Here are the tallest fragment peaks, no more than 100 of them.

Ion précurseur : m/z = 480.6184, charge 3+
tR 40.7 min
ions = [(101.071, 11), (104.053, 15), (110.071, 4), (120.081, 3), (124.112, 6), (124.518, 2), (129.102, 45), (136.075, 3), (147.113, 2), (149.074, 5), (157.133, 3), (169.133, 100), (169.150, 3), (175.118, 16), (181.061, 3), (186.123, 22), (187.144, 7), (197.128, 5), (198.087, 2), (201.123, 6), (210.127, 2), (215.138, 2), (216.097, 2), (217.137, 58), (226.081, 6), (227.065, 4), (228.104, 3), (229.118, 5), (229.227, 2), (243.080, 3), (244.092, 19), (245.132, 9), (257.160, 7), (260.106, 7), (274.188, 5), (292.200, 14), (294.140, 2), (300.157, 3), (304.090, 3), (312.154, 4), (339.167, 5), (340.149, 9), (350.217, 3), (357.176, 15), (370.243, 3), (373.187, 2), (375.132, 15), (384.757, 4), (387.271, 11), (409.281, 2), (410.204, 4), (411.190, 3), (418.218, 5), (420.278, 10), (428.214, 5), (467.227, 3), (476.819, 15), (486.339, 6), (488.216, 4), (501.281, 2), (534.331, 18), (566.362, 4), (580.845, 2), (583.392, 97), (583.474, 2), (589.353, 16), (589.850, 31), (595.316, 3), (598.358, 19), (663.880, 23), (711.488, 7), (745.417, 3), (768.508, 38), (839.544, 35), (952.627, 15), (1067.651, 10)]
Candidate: LMQDLAGKPVIVR 0.99
Modified residues: none
Mass error: +0.3 ppm
Bonds covered: 12 of 12
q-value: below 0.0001
Peak identities:
- 175.118: y1
- 274.188: y2
- 387.271: y3
- 486.339: y4
- 583.392: y5
- 292.200: y5 2+
- 711.488: y6
- 768.508: y7
- 384.757: y7 2+
- 839.544: y8
- 420.278: y8 2+
- 952.627: y9
- 476.819: y9 2+
- 1067.651: y10
- 534.331: y10 2+
- 598.358: y11 2+
- 663.880: y12 2+
- 245.132: b2
- 373.187: b3
- 488.216: b4
- 257.160: y2-NH3
- 370.243: y3-NH3
- 566.362: y5-NH3
- 589.353: y11-H2O 2+
- 589.850: y11-NH3 2+
- 217.137: a2
- 169.133: int. PV-CO
- 186.123: int. GK
- 197.128: int. PV
- 201.123: int. DL-CO
- 216.097: int. QD-CO
- 229.118: int. DL
- 244.092: int. QD
- 260.106: int. MQ
- 300.157: int. DLA
- 357.176: int. QDL
- 375.132: int. MQD
- 409.281: int. PVIV
- 428.214: int. QDLA
- 101.071: imm(Q)
- 104.053: imm(M)

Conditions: The material is from Maribacter sp. MAR_2009_72. The sample: strain: MAR_2009_72 (DSM 29384); material: cells; medium: HaHa_100V with 0.3 g/L casamino acids; treatment: galactose; dose: 2 g/L; time: harvest at OD600 0.25. Digest: trypsin. Precursors were fragmented using HCD; instrument: Q Exactive HF.